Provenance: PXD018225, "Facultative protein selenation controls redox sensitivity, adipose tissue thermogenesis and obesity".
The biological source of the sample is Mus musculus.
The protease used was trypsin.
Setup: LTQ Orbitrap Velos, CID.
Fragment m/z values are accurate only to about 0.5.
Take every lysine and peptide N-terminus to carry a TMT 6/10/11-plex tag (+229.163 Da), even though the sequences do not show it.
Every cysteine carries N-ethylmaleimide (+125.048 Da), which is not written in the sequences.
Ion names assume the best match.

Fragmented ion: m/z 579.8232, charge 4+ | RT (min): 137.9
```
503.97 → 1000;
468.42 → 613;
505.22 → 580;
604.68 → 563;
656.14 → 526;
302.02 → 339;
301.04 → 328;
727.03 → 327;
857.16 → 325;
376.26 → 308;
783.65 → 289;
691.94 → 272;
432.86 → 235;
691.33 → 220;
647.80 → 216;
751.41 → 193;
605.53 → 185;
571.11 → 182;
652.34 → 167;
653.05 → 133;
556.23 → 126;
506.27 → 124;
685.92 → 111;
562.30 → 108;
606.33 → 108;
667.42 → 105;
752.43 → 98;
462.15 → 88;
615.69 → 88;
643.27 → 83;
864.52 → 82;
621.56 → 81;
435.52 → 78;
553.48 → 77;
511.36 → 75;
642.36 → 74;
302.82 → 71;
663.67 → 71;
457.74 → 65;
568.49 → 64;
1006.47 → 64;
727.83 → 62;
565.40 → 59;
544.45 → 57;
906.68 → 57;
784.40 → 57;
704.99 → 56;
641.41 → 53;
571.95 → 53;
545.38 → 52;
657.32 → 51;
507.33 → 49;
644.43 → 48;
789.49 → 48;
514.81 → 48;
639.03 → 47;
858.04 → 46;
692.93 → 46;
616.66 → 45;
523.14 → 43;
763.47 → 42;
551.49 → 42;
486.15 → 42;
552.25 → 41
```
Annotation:
376.26,y1
656.14,y10^2
301.04,b1
1006.47,b8
503.97,b8^2
857.16,b15^2
906.68,b16^2
652.34,a4
432.86,y5^2 or b6^2
468.42,y6^2 or b7^2
691.33,y11^2 or b12^2
727.03,y12^2 or b13^2
751.41,y4 or b5
783.65,y13^2 or b14^2
864.52,y5 or b6
Ranked matches:
1. AYSEALAAFGNGALFVEK	99%
Error: +3.0 ppm
Share of listed intensity explained: 47%
Cleavages seen: 5 of 17
Neutral mass: 2315.264 Da
Order not fixed by the main ion series: Y2-A8, F9-F15